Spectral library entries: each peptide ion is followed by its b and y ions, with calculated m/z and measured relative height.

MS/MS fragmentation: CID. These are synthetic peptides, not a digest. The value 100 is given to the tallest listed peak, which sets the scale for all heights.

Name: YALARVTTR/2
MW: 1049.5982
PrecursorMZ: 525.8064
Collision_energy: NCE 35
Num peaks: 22
175.1190 73 y_1
235.1077 100 b_2
276.1666 19 y_2
288.1686 1 b_5++
316.6956 8 y_5++
348.1918 37 b_3
352.2141 17 y_6++
377.2143 33 y_3
388.2267 10 b_7++
408.7561 24 y_7++
419.2289 4 b_4
438.7505 4 b_8++
444.2747 19 y_8++
476.2827 90 y_4
575.3300 43 b_5
632.3839 7 y_5
674.3984 19 b_6
703.4210 9 y_6
775.4461 33 b_7
816.5050 10 y_7
876.4938 88 b_8
887.5421 1 y_8

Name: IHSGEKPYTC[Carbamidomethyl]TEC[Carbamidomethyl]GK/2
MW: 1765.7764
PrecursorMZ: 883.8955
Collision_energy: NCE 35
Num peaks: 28
251.1503 4 b_2
338.1823 6 b_3
364.1649 10 y_3
395.2037 1 b_4
493.2075 3 y_4
524.2463 20 b_5
594.2552 4 y_5
652.3413 17 b_6
715.3079 2 y_12++
754.2858 10 y_6
758.8240 52 y_13++
782.3320 7 b_13++
827.3534 25 y_14++
855.3335 13 y_7
912.4574 9 b_8
1013.5051 4 b_9
1018.3969 2 y_8
1115.4496 100 y_9
1173.5358 8 b_10
1243.5446 18 y_10
1274.5834 3 b_11
1372.5872 2 y_11
1403.6260 15 b_12
1429.6086 13 y_12
1516.6406 30 y_13
1563.6566 2 b_13
1620.6781 1 b_14
1653.6996 1 y_14

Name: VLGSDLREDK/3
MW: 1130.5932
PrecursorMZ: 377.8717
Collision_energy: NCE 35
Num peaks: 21
131.5735 1 y_2++
147.1128 1 y_1
196.0948 1 y_3++
213.1598 11 b_2
262.1397 1 y_2
270.1812 1 b_3
274.1454 1 y_4++
330.6874 18 y_5++
357.2133 1 b_4
388.2009 1 y_6++
431.7169 1 y_7++
435.7376 1 b_8++
460.2276 100 y_8++
472.2402 6 b_5
493.2511 1 b_9++
516.7697 11 y_9++
547.2834 1 y_4
585.3243 1 b_6
660.3675 1 y_5
775.3945 1 y_6
870.4680 1 b_8

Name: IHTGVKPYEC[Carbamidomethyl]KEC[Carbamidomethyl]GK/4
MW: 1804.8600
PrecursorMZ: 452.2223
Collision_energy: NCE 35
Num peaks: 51
147.1128 1 y_1
182.5861 1 y_3++
204.1343 1 y_2
205.1133 2 b_4++
212.7991 1 b_6+++
245.1500 1 b_7+++
247.1074 1 y_4++
251.1503 28 b_2
261.1159 2 y_6+++
299.5045 1 b_8+++
304.1301 1 y_7+++
311.1549 3 y_5++
318.6950 1 b_6++
342.5187 1 b_9+++
352.1979 3 b_3
358.4845 1 y_8+++
364.1649 5 y_3
367.2214 2 b_7++
391.1702 100 y_6++
409.2194 3 b_4
433.5338 13 y_10+++
438.5605 9 b_11+++
455.6915 1 y_7++
466.5566 1 y_11+++
481.5747 3 b_12+++
485.5637 12 y_12+++
493.2075 9 y_4
508.2878 14 b_5
513.2744 17 b_9++
534.9183 3 b_13+++
537.2231 9 y_8++
553.9254 21 b_14+++
564.9326 57 y_14+++
585.7495 87 y_9++
593.2897 4 b_10++
621.3025 7 y_5
636.3828 4 b_6
649.7970 5 y_10++
657.3372 1 b_11++
699.3312 2 y_11++
721.8585 1 b_12++
727.8420 5 y_12++
733.4355 1 b_7
778.3658 2 y_13++
781.3331 2 y_6
846.8953 1 y_14++
896.4988 1 b_8
910.3757 1 y_7
1025.5415 1 b_9
1073.4391 1 y_8
1170.4918 1 y_9

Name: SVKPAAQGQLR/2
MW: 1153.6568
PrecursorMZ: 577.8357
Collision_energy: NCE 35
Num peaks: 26
175.1190 2 y_1
187.1077 1 b_2
242.1499 1 b_5++
288.2030 1 y_2
315.2027 2 b_3
336.6930 1 y_6++
341.6978 1 b_7++
370.2085 1 b_8++
372.2116 9 y_7++
412.2554 1 b_4
416.2616 1 y_3
420.7379 4 y_8++
434.2378 1 b_9++
473.2831 3 y_4
483.2926 1 b_5
484.7854 31 y_9++
534.3196 1 y_10++
601.3416 3 y_5
672.3787 4 y_6
682.3882 1 b_7
743.4158 12 y_7
840.4686 100 y_8
867.4683 1 b_9
968.5636 2 y_9
980.5524 1 b_10
1067.6320 1 y_10

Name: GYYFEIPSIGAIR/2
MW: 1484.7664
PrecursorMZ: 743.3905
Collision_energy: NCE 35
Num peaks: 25
221.0921 1 b_2
288.2030 1 y_2
357.2189 1 y_7++
359.2401 1 y_3
384.1554 5 b_3
416.2616 9 y_4
478.2822 1 y_9++
529.3456 1 y_5
531.2238 3 b_4
551.8164 1 y_10++
616.3777 2 y_6
633.3481 8 y_11++
660.2664 14 b_5
713.4304 100 y_7
773.3505 49 b_6
826.5145 21 y_8
870.4033 1 b_7
955.5571 13 y_9
957.4352 1 b_8
1070.5193 7 b_9
1102.6255 8 y_10
1127.5408 1 b_10
1198.5779 1 b_11
1265.6888 1 y_11
1311.6620 1 b_12

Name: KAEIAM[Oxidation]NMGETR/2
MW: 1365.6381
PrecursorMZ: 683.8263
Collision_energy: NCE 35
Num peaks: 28
200.1394 2 b_2
276.1666 71 y_2
329.1819 8 b_3
354.1607 5 y_6++
405.2092 32 y_3
442.2660 21 b_4
453.2146 1 b_8++
462.2307 38 y_4
463.1969 6 y_8++
481.7253 17 b_9++
513.3031 28 b_5
546.2466 5 b_10++
584.2603 9 y_10++
593.2712 19 y_5
596.7704 9 b_11++
619.7788 23 y_11++
660.3385 49 b_6
707.3141 33 y_6
774.3815 5 b_7
854.3495 38 y_7
905.4219 12 b_8
925.3866 100 y_8
962.4434 3 b_9
1038.4707 34 y_9
1091.4860 54 b_10
1167.5133 31 y_10
1192.5337 15 b_11
1238.5504 46 y_11

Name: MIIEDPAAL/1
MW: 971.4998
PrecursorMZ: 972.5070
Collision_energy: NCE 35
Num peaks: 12
274.1761 1 y_3
358.2159 4 b_3
371.2289 16 y_4
486.2558 6 y_5
487.2585 1 b_4
602.2854 13 b_5
615.2985 5 y_6
699.3382 2 b_6
728.3825 12 y_7
770.3753 14 b_7
841.4124 100 b_8
841.4666 100 y_8

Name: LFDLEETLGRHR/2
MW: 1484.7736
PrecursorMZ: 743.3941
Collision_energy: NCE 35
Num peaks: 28
261.1598 2 b_2
312.1779 15 y_2
370.2197 9 y_6++
376.1867 14 b_3
434.7410 22 y_7++
468.2790 3 y_3
489.2708 2 b_4
499.2623 4 y_8++
525.3004 9 y_4
555.8044 100 y_9++
587.8088 2 b_10++
613.3178 25 y_10++
618.3134 4 b_5
638.3845 5 y_5
656.3383 5 b_11++
686.8521 7 y_11++
739.4322 1 y_6
747.3560 1 b_6
848.4036 3 b_7
868.4748 6 y_7
961.4877 2 b_8
997.5174 2 y_8
1018.5092 1 b_9
1110.6014 1 y_9
1174.6102 21 b_10
1225.6284 1 y_10
1311.6692 40 b_11
1372.6968 1 y_11

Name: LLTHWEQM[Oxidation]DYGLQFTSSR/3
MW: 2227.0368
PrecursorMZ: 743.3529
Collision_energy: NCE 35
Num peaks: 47
227.1754 1 b_2
233.1446 1 b_4++
262.1510 7 y_2
299.1532 2 y_5++
326.1843 1 b_5++
328.2231 1 b_3
349.1830 27 y_3
363.1825 6 y_6++
419.7245 5 y_7++
448.2352 5 y_8++
450.2307 51 y_4
454.7349 1 b_7++
465.2820 2 b_4
528.2526 5 b_8++
529.7669 6 y_9++
585.7661 29 b_9++
587.2804 7 y_10++
597.2991 100 y_5
651.3613 4 b_5
660.7981 8 y_11++
667.2977 68 b_10++
695.8085 70 b_11++
724.8274 5 y_12++
725.3577 100 y_6
752.3505 23 b_12++
780.4039 7 b_6
789.3486 1 y_13++
816.3798 71 b_13++
838.4418 15 y_7
882.3883 3 y_14++
889.9140 54 b_14++
895.4632 69 y_8
908.4625 10 b_7
940.4378 43 b_15++
950.9178 1 y_15++
983.9538 13 b_16++
1001.4416 9 y_16++
1027.4698 4 b_17++
1055.4979 3 b_8
1058.5265 6 y_9
1170.5248 12 b_9
1173.5535 5 y_10
1320.5889 1 y_11
1333.5881 9 b_10
1390.6096 6 b_11
1503.6937 5 b_12
1631.7522 1 b_13